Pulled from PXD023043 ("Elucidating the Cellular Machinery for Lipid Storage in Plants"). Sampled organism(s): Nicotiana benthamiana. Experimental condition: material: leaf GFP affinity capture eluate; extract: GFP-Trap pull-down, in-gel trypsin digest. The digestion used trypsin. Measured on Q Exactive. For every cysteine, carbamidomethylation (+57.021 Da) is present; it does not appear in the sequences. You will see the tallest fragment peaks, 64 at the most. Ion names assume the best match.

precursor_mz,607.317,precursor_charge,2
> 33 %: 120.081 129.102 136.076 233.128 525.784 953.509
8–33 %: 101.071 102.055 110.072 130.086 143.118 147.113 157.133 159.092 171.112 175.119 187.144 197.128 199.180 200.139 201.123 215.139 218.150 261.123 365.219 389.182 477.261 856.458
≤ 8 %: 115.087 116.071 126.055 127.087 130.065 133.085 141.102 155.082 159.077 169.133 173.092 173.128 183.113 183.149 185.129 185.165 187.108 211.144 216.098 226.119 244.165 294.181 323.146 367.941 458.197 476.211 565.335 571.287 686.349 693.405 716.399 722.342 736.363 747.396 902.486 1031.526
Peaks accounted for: 136.076 -> Y immonium, 120.081 -> F immonium, 233.128 -> a2, 129.102 -> y1-H2O, 953.509 -> y8, 525.784 -> y9^2+, 147.113 -> y1, 130.086 -> y1-NH3, 261.123 -> b2, 389.182 -> int. PYQ, 101.071 -> Q immonium, 477.261 -> y8^2+, 201.123 -> y2-NH3, 218.150 -> y2, 200.139 -> y2-H2O, 365.219 -> y3, 856.458 -> y7, 476.211 -> int. PYQS, 565.335 -> y5, 216.098 -> int. QS, 736.363 -> int. PYQSIF, 686.349 -> int. PPYQSI
Match: YPPYQSIFAK
Certainty: confident, 99%
Other possibilities: none
PTMs: none
Molecular formula: C60H84N12O15
Theoretical neutral mass: 1212.6179 Da
Matched intensity: 62%
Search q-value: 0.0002
Precursor neutral mass: 1212.619 Da